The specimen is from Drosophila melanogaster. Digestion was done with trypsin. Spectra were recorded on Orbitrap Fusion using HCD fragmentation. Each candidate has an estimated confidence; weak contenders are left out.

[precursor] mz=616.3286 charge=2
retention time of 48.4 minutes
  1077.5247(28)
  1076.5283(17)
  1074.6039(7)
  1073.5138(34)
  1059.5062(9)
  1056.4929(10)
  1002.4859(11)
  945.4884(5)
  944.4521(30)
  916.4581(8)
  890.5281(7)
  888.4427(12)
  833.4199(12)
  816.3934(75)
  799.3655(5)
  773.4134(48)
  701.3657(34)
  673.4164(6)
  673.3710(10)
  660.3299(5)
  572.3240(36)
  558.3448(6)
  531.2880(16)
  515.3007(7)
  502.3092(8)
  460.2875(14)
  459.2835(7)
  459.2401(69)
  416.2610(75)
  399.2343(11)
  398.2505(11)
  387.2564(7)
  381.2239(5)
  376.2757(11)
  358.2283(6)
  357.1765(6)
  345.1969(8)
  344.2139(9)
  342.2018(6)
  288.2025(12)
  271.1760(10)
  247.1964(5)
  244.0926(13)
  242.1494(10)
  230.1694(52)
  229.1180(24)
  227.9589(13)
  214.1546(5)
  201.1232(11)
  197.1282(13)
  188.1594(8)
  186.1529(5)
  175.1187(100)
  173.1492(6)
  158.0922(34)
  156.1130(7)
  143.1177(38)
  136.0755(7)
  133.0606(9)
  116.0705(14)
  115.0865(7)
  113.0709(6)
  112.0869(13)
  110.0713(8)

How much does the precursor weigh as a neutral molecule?
1230.643 Da, found by subtracting 1.00728 from the m/z and multiplying the difference by 2.

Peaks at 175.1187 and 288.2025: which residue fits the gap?
The difference is 113.0838, which corresponds to leucine or isoleucine (L/I), residue mass 113.0841.

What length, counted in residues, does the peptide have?
8 residues in total.

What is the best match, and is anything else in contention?
  [TMT6plex]-NDLEN[Deamidated]QLR (0.99)

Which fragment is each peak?
y1 (175.1187); y2 (288.2025); y3 (416.2610); y4 (531.2880); y5 (660.3299); y6 (773.4134); y7 (888.4427); b1 (344.2139); b2 (459.2401); b3 (572.3240); b4 (701.3657); b5 (816.3934); b6 (944.4521); y1-NH3 (158.0922); y2-NH3 (271.1760); y3-H2O (398.2505); y3-NH3 (399.2343); b5-NH3 (799.3655); a4 (673.3710); a6 (916.4581); int(DL-CO) (201.1232); int(QL-CO) (214.1546); int(DL) (229.1180); int(QL) (242.1494); int(N[Deamidated]Q) (244.0926); int(N[Deamidated]QL) (357.1765); immonium R-NH3 (112.0869); tag ion (230.1694)

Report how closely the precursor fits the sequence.
Since the calculated m/z is 616.3276, the error works out to +1.6 ppm.

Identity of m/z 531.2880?
The peak at m/z 531.2880 is assigned to y4, which represents the last 4 residues (NQLR), charge 1+.

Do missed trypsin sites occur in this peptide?
There are none.